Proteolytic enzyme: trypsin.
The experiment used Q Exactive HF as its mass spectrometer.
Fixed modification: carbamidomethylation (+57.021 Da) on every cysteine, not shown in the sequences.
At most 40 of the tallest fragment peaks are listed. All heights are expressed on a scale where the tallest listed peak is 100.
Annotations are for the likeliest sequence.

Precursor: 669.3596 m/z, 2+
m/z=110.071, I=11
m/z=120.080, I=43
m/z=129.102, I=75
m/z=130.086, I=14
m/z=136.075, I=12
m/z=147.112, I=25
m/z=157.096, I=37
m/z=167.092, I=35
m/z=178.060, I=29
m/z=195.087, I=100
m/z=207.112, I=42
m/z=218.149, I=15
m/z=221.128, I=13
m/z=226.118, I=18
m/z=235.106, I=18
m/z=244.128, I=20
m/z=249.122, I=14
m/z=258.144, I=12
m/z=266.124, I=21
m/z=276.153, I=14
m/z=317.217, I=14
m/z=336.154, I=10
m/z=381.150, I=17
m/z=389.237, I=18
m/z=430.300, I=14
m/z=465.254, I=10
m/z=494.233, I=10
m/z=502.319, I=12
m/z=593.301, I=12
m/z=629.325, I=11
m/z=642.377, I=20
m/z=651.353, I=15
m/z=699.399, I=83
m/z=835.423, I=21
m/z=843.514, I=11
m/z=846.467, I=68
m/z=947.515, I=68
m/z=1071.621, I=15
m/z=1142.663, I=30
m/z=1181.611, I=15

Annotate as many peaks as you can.
y7 (699.399), a2 (129.102), y9 (947.515), y8 (846.467), imm(F) (120.080), SF-CO internal (207.112), b2 (157.096), y1 (147.112), b3 (244.128), y6 (642.377), b3-H2O (226.118), SF internal (235.106), y2 (218.149), y11 (1181.611), FT internal (249.122), y4 (430.300), y3 (317.217), y1-NH3 (130.086), FT-CO internal (221.128), y9-H2O++ (465.254), SFT internal (336.154)

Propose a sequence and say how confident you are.
GVSFTFGPDIVAK
Estimated confidence: confident, 99%
Further peaks fit a co-eluting peptide: GHADIVELLLEK, charge 2, m/z 668.88; its peaks: b2 (195.087), b3 (266.124), y2 (276.153), b4 (381.150), y3 (389.237), b5 (494.233), y4 (502.319), b6 (593.301), b8 (835.423), y7 (843.514), y9 (1071.621), y10 (1142.663)